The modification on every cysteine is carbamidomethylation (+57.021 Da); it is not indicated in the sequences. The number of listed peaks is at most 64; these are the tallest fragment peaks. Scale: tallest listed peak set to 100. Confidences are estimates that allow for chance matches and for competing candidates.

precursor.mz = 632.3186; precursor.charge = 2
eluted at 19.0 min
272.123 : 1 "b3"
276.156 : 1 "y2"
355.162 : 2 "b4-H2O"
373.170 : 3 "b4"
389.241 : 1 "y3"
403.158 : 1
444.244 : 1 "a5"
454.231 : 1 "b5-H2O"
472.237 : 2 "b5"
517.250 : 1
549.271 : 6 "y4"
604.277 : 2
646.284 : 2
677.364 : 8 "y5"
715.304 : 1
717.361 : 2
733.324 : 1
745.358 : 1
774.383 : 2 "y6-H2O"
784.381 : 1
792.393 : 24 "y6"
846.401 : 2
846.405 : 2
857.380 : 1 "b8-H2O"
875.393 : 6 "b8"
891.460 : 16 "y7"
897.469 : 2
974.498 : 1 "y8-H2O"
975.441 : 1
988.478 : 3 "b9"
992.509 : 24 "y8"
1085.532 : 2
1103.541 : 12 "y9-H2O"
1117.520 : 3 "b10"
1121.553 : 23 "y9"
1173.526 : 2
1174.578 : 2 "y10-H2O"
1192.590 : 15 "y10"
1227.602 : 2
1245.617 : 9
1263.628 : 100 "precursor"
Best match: AAETVDKCIEK
Confidence: 99%
Modified residues: only the fixed ones | Calculated mass: 1262.6177 Da | Share of listed intensity explained: 88% | Backbone bonds with an ion: 10 of 10 | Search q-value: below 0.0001 | Protein's organism: Chryseobacterium nematophagum | Precursor neutral mass: 1262.623 Da | Residues the ladder does not order: none

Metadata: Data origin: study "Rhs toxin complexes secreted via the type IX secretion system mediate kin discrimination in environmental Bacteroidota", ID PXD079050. Origin (species): Chryseobacterium nematophagum. The sample: material: culture supernatant (secreted proteins); time: overnight culture; extract: TCA precipitation. Proteolysis was carried out with trypsin. Analysis was carried out on timsTOF HT.